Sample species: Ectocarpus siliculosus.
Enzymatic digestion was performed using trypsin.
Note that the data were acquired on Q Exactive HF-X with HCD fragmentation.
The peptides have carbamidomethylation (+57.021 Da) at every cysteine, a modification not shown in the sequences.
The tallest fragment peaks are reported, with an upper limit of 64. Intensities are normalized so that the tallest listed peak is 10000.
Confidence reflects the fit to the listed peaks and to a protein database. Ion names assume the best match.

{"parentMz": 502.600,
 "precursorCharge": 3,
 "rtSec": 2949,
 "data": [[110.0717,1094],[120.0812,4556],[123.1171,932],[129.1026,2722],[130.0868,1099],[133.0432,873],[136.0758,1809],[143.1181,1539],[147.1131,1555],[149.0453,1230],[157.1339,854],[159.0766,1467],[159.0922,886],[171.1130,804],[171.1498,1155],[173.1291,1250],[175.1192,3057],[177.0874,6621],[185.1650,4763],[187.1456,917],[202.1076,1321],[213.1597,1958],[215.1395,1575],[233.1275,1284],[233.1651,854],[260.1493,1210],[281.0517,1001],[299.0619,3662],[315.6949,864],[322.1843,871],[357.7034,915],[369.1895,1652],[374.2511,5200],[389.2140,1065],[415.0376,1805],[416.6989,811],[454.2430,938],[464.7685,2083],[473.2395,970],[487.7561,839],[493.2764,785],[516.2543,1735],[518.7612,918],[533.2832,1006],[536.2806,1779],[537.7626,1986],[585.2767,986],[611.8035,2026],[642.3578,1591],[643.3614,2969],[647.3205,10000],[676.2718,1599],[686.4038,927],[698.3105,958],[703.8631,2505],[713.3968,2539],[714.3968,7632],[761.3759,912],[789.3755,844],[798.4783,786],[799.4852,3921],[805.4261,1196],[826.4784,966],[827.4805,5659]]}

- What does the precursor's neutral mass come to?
  1504.778 Da, calculated as (m/z − 1.00728) × 3.

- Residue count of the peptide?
  Residues: 13.

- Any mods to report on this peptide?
  No, none to report.

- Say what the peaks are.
  175.1192 is y1; 454.2430 is y8^2; 518.7612 is y9^2; 611.8035 is y10^2; 647.3205 is y11^2; 703.8631 is y12^2; 213.1597 is b2; 185.1650 is a2; 136.0758 is imm(Y); 159.0922 is imm(W)

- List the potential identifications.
  - VLAWEAGREYGVR | 0.99

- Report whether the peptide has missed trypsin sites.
  Yes: after R8 (1 in all).

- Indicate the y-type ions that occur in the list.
  y1, y8, y9, y10, y11 and y12.

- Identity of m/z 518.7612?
  The signal at m/z 518.7612 is annotated y9^2: the last 9 residues (EAGREYGVR), charge 2+.